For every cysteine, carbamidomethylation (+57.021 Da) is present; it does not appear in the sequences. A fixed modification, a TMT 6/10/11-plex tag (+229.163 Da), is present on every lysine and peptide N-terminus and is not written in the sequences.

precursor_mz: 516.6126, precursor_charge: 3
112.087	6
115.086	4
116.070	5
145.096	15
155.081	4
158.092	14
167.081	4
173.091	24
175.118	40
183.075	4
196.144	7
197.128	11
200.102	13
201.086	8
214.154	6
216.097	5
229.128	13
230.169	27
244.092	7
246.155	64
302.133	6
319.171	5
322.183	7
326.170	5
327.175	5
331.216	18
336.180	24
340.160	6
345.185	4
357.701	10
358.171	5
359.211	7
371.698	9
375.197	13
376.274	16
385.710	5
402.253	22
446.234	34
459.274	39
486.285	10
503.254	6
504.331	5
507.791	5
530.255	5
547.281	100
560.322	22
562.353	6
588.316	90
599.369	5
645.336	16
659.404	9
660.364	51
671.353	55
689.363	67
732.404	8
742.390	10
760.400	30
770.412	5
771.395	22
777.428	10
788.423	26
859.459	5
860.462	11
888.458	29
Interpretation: TAGETAQITAEAR
Estimated probability: 99%
Formula: C61[13C]4H111N18[15N]O24; Theoretical neutral mass: 1546.8154 Da; Precursor mass error: +0.4 ppm; Intensity explained: 81%; Bond coverage: 12 of 12; Taxon: Chlamydomonas reinhardtii
Explained peaks:
| m/z | ion |
|---|---|
| 112.087 | Imm-R-NH3 |
| 145.096 | TA-CO internal |
| 155.081 | TA-H2O internal |
| 158.092 | y1-NH3 |
| 173.091 | TA internal |
| 175.118 | y1 |
| 183.075 | AE-H2O internal |
| 200.102 | AQ internal |
| 201.086 | AE internal |
| 229.128 | y2-NH3 |
| 230.169 | whole tag |
| 246.155 | y2 |
| 302.133 | ETA internal |
| 331.216 | b1 |
| 358.171 | y3-NH3 |
| 375.197 | y3 |
| 385.710 | y7-H2O++ |
| 402.253 | b2 |
| 446.234 | y4 |
| 459.274 | b3 |
| 530.255 | y5-NH3 |
| 547.281 | y5 |
| 560.322 | a4 |
| 588.316 | b4 |
| 660.364 | y6 |
| 671.353 | b5-H2O |
| 689.363 | b5 |
| 732.404 | a6 |
| 742.390 | b6-H2O |
| 760.400 | b6 |
| 770.412 | y7-H2O |
| 771.395 | y7-NH3 |
| 788.423 | y7 |
| 859.459 | y8 |
| 860.462 | a7 |
| 888.458 | b7 |

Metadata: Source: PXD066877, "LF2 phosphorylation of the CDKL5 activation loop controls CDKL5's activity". Taxonomy: Chlamydomonas reinhardtii. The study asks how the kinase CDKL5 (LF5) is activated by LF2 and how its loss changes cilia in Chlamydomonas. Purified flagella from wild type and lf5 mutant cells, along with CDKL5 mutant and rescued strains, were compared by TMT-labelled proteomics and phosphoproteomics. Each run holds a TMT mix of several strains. Digested with trypsin. Fragmentation = HCD.